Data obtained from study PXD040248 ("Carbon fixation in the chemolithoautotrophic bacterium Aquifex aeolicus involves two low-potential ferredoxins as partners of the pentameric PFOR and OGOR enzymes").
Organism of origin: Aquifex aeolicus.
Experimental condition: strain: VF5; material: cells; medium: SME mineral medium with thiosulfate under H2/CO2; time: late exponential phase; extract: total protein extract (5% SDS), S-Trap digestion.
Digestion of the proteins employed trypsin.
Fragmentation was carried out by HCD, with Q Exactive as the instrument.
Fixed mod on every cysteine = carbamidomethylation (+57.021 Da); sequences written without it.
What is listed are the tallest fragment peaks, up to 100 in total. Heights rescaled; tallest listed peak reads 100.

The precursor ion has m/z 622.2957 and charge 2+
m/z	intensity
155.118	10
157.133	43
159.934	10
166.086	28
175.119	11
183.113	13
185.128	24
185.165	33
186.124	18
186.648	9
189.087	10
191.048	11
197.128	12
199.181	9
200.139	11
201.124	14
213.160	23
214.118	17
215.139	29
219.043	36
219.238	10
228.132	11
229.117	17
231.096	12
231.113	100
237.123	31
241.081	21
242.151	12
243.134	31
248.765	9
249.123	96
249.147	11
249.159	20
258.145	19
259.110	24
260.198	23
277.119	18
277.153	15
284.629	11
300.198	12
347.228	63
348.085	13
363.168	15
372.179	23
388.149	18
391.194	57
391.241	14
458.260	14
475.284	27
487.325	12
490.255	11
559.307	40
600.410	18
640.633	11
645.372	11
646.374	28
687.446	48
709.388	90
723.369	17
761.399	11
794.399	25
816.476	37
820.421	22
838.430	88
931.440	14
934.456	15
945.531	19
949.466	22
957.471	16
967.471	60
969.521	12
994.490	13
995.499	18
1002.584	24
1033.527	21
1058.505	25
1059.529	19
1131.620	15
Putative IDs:
#1 EFEESFQSLK	99%
Mods: none
Molecular formula: C56H82N12O20
Calculated monoisotopic mass: 1242.5768 Da
Share of listed intensity explained: 31%
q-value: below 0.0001
Protein match: Probable DNA double-strand break repair Rad50 ATPase (rad50, O67124)
Location: 732-741
Protein's organism: Aquifex aeolicus
Observed mass: 1242.577 Da
Order taken from the database: E1-F2, S5-F6, L9-K10
Assigned peaks:
249.123	a2
709.388	y6
838.430	y7
347.228	y3
967.471	y8
475.284	y4
259.110	b2-H2O
260.198	y2
949.466	y8-H2O
820.421	y7-H2O
388.149	b3-H2O
277.119	b2
363.168	SFQ internal
458.260	y4-NH3